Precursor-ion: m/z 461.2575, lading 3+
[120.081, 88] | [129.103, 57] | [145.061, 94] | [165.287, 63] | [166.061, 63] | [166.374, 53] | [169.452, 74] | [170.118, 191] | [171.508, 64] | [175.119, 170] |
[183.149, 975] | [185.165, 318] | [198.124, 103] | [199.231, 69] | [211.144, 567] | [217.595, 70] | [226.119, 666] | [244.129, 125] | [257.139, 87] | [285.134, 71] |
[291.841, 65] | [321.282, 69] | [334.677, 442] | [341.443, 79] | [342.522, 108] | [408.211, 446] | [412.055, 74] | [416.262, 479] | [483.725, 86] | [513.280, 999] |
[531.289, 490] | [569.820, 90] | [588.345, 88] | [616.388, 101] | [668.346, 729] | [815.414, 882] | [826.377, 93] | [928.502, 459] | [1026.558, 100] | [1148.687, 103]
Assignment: GSVIPLFHDQIR (prob. 0.99)
PTMs: none
Formula: C63H100N18O17
Monoisotopic mass: 1380.7514 Da
Share of listed intensity explained: 79%
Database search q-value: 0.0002
Protein: Polysaccharide biosynthesis protein (THSYN_28810, A0A2K8UG56)
Protein positions: 191-202
Precursor neutral mass: 1380.751 Da
What each peak is: 175.119 y(1), 416.262 y(3), 531.289 y(4), 668.346 y(5), 334.677 y(5)++, 815.414 y(6), 408.211 y(6)++, 928.502 y(7), 513.280 y(8)++, 569.820 y(9)++, 145.061 b(2), 244.129 b(3), 257.139 y(4)-H2O++, 226.119 b(3)-H2O, 183.149 int IP-CO, 211.144 int IP, 285.134 int FH, 120.081 Imm-F

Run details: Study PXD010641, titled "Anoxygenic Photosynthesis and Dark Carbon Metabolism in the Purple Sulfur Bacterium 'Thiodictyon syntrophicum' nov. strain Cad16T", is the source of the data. Sample source (organism): Candidatus Thiodictyon syntrophicum str. Cad16. Cell pellets lysed in sodium deoxycholate, sonicated, digested with iST kit; nanoLC C18 column, Q Exactive DDA, label-free quantification with MaxQuant. Sample conditions: strain: Cad16T; genome: GCA_002813775.1; material: cells from in situ dialysis bag culture; medium: autotrophic Pfennig's medium II; setting: Lake Cadagno chemocline, in situ. Cleaved with trypsin. Mass spectrometer Q Exactive, fragmentation HCD.